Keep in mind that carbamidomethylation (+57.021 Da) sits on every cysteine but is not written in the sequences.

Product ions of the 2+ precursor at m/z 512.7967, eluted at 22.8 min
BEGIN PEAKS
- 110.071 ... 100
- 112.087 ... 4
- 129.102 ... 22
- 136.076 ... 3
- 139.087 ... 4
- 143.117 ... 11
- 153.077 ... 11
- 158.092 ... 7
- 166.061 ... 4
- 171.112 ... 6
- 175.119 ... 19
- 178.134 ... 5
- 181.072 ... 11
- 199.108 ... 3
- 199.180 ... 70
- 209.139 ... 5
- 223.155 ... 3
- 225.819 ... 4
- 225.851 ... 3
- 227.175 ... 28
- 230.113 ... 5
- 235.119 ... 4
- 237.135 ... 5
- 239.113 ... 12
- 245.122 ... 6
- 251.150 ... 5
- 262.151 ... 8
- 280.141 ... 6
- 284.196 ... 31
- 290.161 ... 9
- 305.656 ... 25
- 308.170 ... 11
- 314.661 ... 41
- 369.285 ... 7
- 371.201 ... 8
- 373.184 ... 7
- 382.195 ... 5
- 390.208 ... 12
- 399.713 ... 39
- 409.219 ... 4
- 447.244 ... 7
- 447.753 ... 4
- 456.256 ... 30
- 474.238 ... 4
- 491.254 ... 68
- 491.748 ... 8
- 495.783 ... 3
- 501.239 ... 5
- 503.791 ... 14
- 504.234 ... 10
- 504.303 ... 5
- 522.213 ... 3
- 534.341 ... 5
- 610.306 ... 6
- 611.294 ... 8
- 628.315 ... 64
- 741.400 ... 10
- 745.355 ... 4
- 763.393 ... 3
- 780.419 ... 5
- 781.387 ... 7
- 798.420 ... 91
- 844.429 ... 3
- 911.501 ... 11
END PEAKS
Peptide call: LLGLHTQSR
Confidence in the match: secure, 99%
Alternative assignments: none
Modifications: none
Theoretical neutral mass: 1023.5825 Da
Error: -3.6 ppm
Intensity explained: 81%
Bond coverage: 8 of 8
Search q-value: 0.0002
Taxon: Homo sapiens
Observed mass: 1023.579 Da
Order not fixed by the main ion series: none
Peak labels:
ion	m/z
imm(H)	110.071
y7	798.420
a2	199.180
y4	491.254
y5	628.315
y5^2	314.661
y7^2	399.713
b3	284.196
y8^2	456.256
b2	227.175
y5-H2O^2	305.656
y1	175.119
precursor-H2O^2	503.791
y3	390.208
internal HT	239.113
internal GLH	308.170
y8	911.501
internal LG-CO	143.117
y6	741.400
y2	262.151
y6^2	371.201
y5-NH3	611.294
y7-NH3	781.387
y3-NH3	373.184
y1-NH3	158.092
internal LG	171.112
y5-H2O	610.306
y2-NH3	245.122
internal LH	251.150
internal TQ	230.113
b5	534.341
imm(R-NH3)	112.087
internal GLHT	409.219
internal LH-CO	223.155

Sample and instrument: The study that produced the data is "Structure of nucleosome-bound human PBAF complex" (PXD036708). Species sampled: Homo sapiens. Structural study of the recombinant 13-subunit human PBAF chromatin remodeling complex bound to an in vitro acetylated nucleosome in the ADP-BeF3 state. Cross-linking mass spectrometry of the PBAF-nucleosome complex supported cryo-EM model building; the three runs are repeat injections of one cross-linked sample. The sample: strain: Expi293F; material: purified recombinant PBAF complex bound to acetylated nucleosome; treatment: DSS cross-linking with ADP-BeF3. Digestion enzyme: trypsin. The measurements used Q Exactive as the mass spectrometer and HCD for fragmentation.